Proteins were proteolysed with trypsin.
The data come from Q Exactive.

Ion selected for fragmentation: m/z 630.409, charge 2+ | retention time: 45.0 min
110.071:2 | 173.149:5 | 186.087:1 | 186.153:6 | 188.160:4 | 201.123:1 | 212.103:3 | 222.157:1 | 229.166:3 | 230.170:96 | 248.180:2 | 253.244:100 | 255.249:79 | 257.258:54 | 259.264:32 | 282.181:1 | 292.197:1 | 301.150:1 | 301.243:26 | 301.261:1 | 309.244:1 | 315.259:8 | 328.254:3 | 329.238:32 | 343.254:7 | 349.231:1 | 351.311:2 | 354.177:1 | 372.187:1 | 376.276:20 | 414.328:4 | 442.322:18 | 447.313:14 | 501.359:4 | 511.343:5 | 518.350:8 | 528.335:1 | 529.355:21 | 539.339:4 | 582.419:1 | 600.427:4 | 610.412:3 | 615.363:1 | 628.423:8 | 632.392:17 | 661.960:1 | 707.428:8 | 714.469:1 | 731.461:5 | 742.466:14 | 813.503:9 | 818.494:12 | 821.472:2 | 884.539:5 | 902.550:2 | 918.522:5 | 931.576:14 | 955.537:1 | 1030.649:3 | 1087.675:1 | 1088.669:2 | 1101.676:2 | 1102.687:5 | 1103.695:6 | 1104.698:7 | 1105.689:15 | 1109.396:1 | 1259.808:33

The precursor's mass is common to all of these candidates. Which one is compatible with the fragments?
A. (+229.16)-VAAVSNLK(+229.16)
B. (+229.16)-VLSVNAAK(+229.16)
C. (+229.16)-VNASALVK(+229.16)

The answer is B, (+229.16)-VLSVNAAK(+229.16). Matching b and y ions: 4 for A, 14 for B and 4 for C.

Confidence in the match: near certain
Identified fragments: 230.170 is intact tag | 301.150 is internal-SVN | 301.243 is a1 | 329.238 is b1 | 372.187 is internal-SVNA | 376.276 is y1 | 414.328 is a2 | 442.322 is b2 | 447.313 is y2 | 501.359 is a3 | 511.343 is b3-H2O | 518.350 is y3 | 529.355 is b3 | 600.427 is a4 | 610.412 is b4-H2O | 615.363 is y4-NH3 | 628.423 is b4 | 632.392 is y4 | 714.469 is a5 | 731.461 is y5 | 742.466 is b5 | 813.503 is b6 | 818.494 is y6 | 884.539 is b7 | 931.576 is y7 | 1259.808 is precursor